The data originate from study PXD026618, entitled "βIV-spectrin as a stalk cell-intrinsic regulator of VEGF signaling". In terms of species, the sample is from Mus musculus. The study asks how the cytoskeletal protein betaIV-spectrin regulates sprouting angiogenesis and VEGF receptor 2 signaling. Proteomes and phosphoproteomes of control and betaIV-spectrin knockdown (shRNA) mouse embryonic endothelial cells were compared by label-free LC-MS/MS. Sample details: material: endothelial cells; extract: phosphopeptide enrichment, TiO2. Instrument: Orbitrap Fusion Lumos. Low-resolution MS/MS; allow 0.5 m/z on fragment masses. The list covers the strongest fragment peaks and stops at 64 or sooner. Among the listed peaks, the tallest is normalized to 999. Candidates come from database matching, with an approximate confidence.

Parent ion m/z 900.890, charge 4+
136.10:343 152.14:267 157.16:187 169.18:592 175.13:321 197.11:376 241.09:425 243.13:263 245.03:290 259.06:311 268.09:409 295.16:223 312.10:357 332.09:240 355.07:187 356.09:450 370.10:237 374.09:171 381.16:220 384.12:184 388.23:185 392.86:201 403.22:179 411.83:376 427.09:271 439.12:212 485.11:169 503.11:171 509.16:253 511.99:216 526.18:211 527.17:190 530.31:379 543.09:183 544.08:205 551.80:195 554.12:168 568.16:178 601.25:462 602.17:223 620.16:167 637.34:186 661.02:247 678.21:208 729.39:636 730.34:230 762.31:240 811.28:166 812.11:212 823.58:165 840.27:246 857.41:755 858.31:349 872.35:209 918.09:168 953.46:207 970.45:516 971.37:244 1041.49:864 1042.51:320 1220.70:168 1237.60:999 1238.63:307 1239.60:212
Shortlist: unidentified
Precursor neutral mass: 3599.531 Da